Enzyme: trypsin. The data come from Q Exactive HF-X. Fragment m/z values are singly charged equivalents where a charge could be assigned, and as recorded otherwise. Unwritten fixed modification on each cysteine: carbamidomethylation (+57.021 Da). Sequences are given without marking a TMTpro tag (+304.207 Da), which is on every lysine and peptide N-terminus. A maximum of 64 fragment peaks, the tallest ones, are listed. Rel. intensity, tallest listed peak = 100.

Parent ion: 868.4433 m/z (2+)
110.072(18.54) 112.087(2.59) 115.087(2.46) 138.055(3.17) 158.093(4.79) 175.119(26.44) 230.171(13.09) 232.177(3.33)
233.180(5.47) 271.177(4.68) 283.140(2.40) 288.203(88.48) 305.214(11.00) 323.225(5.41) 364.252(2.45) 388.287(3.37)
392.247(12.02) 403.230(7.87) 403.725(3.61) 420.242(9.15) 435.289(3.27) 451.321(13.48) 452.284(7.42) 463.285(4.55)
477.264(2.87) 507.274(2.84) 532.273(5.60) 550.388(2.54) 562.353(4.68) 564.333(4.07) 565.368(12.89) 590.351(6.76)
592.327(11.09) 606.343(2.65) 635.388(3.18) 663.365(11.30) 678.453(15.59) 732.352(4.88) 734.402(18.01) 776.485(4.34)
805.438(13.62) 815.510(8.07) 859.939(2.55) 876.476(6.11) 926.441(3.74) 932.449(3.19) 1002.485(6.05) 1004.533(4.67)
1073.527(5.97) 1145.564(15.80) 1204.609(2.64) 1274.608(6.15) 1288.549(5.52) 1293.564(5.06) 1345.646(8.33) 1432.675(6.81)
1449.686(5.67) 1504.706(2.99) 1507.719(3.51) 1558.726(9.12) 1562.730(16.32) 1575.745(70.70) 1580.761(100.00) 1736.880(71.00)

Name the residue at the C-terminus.
R, that is, arginine.

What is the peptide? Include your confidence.
SAEAAAAQAEEDLR
Posterior probability: 0.99

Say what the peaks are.
288.203 y2 | 175.119 y1 | 734.402 b5 | 805.438 b6 | 392.247 b1 | 663.365 b4 | 592.327 b3 | 305.214 cleaved tag | 403.230 y3 | 876.476 b7 | 1002.485 y9 | 1073.527 y10 | 532.273 y4 | 732.352 y6 | 158.093 y1-NH3 | 271.177 y2-NH3 | 1004.533 b8 | 463.285 b2 | 564.333 a3 | 435.289 a2 | 1204.609 b10 | 112.087 Imm-R-NH3 | 859.939 p-NH3++ | 364.252 a1

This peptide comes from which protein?
Torsin-4A (TOR4A, Q9NXH8), residues 328 to 341.

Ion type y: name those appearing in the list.
y1, y2, y3, y4, y6, y9 and y10.